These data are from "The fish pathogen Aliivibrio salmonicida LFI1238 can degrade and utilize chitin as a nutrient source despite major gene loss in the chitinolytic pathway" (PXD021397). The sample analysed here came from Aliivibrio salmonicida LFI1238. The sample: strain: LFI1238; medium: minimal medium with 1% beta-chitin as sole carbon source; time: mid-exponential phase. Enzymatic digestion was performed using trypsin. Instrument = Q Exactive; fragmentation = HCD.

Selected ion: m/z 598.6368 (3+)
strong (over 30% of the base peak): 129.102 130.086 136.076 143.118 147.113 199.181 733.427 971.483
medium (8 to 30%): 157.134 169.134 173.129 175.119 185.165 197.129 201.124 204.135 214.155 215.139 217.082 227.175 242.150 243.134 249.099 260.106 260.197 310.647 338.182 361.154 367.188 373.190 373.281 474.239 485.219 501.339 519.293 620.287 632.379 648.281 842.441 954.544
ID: LSHM(+15.99)YIDNATMQLIK - 0.99
Mods: oxidation on M4
Elemental formula: C78H128N20O24S2
Monoisotopic mass: 1792.8852 Da
Mass error: +1.9 ppm
Matched intensity: 43%
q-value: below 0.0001
From protein: 3-isopropylmalate dehydrogenase (leuB, B6ELJ9)
Location: 222-236
Precursor neutral mass: 1792.889 Da
Order not fixed by the main ion series: L1-S2, I6-A9
Ion assignments: 129.102 -> y1-H2O+, 130.086 -> y1-NH3+, 136.076 -> immonium Y, 147.113 -> y1+, 173.129 -> a2+, 201.124 -> b2+, 260.197 -> y2+, 338.182 -> b3+, 361.154 -> int. TMQ, 373.190 -> int. MQL, 373.281 -> y3+, 474.239 -> int. TMQL, 485.219 -> b4+, 501.339 -> y4+, 620.287 -> a5+, 632.379 -> y5+, 648.281 -> b5+, 733.427 -> y6+